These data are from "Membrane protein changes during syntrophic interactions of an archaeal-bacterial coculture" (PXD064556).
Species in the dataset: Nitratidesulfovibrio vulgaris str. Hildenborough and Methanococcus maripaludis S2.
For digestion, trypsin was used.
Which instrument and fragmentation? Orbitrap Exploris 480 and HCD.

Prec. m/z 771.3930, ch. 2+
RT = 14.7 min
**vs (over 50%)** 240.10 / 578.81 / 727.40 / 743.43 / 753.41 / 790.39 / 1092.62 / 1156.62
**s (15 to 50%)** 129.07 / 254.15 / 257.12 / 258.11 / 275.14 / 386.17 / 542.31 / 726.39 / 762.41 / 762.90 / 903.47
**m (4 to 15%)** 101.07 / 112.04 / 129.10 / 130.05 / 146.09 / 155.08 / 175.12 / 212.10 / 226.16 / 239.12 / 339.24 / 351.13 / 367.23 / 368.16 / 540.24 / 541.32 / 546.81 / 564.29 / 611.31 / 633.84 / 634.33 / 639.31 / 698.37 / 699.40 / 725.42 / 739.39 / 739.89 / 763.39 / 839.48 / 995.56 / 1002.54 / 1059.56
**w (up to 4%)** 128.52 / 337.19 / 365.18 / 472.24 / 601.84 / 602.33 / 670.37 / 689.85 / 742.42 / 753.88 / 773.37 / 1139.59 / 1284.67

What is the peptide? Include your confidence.
(ac)-SQQPGVLPENM(ox)KR (99%)

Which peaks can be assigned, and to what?
101.07: immonium Q, 130.05: b1, 155.08: internal PG, 175.12: y1, 240.10: b2-H2O, 254.15: internal PGV, 257.12: internal QQ, 258.11: b2, 367.23: internal PGVL, 368.16: b3-H2O, 386.17: b3, 540.24: b5, 546.81: y10-CH4SO++, 564.29: y4, 578.81: y10++, 633.84: y11-H2O++, 634.33: y11-NH3++, 639.31: b6, 726.39: y6-CH4SO, 739.39: precursor-CH4SO++, 739.89: precursor-CH4SO++ isotope, 773.37: y6-NH3, 790.39: y6, 839.48: y7-CH4SO, 903.47: y7, 1002.54: y8, 1059.56: y9, 1092.62: y10-CH4SO, 1139.59: y10-NH3, 1156.62: y10, 1284.67: y11